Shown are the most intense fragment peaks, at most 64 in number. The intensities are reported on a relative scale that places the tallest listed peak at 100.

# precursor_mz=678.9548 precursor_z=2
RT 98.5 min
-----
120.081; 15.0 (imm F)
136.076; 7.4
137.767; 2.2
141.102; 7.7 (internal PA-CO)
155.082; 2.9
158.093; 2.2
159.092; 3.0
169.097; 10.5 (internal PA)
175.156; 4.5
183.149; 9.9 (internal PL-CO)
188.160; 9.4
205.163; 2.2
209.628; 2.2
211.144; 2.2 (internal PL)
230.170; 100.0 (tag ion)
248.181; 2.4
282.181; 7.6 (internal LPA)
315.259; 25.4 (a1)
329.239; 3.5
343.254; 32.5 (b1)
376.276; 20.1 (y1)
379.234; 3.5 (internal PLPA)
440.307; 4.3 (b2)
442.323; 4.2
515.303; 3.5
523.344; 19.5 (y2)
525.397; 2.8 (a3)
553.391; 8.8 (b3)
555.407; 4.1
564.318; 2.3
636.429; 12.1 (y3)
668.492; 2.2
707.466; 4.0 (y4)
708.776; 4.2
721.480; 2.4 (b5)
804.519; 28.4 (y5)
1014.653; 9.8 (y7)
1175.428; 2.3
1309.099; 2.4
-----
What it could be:
  (+229.16)-LPLPALFK(+229.16)	0.99
Modified residues: a TMT 6/10/11-plex tag on the N-terminus and a TMT 6/10/11-plex tag on K8; Chemical formula: C62[13C]8H115N11[15N]2O13; Monoisotopic mass: 1355.8946 Da; Explained intensity: 83%; Cleavages seen: 7 of 7; Source protein: Alpha-2-antiplasmin (Serpinf2, Q61247); Location: 44-51; Species: Mus musculus; Observed mass: 1355.895 Da

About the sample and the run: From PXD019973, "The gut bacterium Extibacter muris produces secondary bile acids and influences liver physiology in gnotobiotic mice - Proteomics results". Derived from Mus musculus. Sample details: material: liver. Digested with trypsin. These spectra were measured on Q Exactive HF.